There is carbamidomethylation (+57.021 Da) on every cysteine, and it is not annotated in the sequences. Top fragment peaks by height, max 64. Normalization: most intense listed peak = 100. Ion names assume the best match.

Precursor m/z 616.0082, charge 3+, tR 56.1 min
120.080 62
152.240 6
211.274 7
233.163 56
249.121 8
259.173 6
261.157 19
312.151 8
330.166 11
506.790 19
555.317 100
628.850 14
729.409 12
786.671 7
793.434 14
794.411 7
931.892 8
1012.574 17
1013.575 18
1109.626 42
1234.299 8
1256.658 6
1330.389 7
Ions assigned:
120.08 Imm-F
233.16 a2
261.16 b2
312.15 internal-ESL-H2O
330.17 internal-ESL
506.79 y9(2+)
555.32 y10(2+)
628.85 y11(2+)
793.43 y14(2+)
1012.57 y9
1013.58 y9 M+1
1109.63 y10
Call: LFESLFPPGKLEEIAR [0.90]
Formula: C87H136N20O24; Theoretical neutral mass: 1845.0036 Da; Matched intensity: 82%; Bond coverage: 4 of 15; Taxon: Caenorhabditis elegans; Order taken from the database: L1-F2, E3-L5, P8-R16

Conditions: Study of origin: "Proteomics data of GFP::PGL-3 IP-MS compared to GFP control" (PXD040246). Sample: Caenorhabditis elegans. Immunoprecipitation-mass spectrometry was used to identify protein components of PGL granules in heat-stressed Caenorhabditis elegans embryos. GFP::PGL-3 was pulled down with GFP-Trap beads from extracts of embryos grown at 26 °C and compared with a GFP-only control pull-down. Experimental condition: material: embryos; treatment: heat stress (26 °C); extract: GFP-Trap immunoprecipitation. The digestion used trypsin. Spectra from Orbitrap Exploris 480, fragmentation method HCD.